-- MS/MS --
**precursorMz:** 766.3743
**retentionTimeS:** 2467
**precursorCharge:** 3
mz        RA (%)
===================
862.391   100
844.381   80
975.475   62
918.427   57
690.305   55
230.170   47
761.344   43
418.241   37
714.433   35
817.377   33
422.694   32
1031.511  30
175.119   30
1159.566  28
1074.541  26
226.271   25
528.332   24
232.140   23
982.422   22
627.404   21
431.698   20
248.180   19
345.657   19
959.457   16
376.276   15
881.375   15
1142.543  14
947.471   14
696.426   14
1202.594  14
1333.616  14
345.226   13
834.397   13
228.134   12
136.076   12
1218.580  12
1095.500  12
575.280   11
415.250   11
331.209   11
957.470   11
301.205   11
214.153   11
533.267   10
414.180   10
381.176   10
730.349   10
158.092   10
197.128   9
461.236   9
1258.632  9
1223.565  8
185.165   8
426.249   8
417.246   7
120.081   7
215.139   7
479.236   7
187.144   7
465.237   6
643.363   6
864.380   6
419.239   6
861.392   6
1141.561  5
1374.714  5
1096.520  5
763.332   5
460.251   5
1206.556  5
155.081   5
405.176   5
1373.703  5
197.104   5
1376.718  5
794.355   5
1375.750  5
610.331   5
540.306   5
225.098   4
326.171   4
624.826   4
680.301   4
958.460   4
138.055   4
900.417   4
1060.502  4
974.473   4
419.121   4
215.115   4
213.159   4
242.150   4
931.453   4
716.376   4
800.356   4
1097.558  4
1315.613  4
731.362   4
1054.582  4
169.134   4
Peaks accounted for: b6 862.391, b6-H2O 844.381, b7 975.475, y9-CH4SO 918.427, b4 690.305, intact tag 230.170, b5 761.344, y4 418.241, y8-CH4SO 817.377, y10-CH4SO 1031.511, y1 175.119, y11-CH4SO 1159.566, b8 1074.541, y2 232.140, y9 982.422, y8 881.375, b9 1202.594, a6 834.397, VQ internal 228.134, y10 1095.500, b3 575.280, y3 331.209, b7-H2O 957.470, b1 301.205, QI-CO internal 214.153, y5 533.267, y7-CH4SO 730.349, y1-NH3 158.092, TL-H2O internal 197.128, b2 461.236, y12-CH4SO 1258.632, y11 1223.565, LV-CO internal 185.165, TL internal 215.139, TL-CO internal 187.144, y6 680.301, y2-NH3 215.115, LV internal 213.159, QI internal 242.150
Call: [TMT6plex]-AC[Carbamidomethyl]NDATLVQITSNM[Oxidation]DSVGR
Certainty: very strong, 99%
PTMs: a TMT 6/10/11-plex tag on the N-terminus, carbamidomethylation on C2 and oxidation on M14 | Chemical formula: C89[13C]4H158N27[15N]O35S2 | Mass error: +0.9 ppm | Explained intensity: 62% | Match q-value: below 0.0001 | Order not fixed by the main ion series: S12-N13

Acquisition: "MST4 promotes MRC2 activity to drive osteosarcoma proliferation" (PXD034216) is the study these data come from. Organism(s): Homo sapiens. Sample conditions: strain: SaOS-2; material: osteosarcoma cells; tmt mix: MST4 overexpression and empty vector control, three replicates each. Digested with trypsin. MS/MS on Orbitrap Fusion, fragmentation by HCD.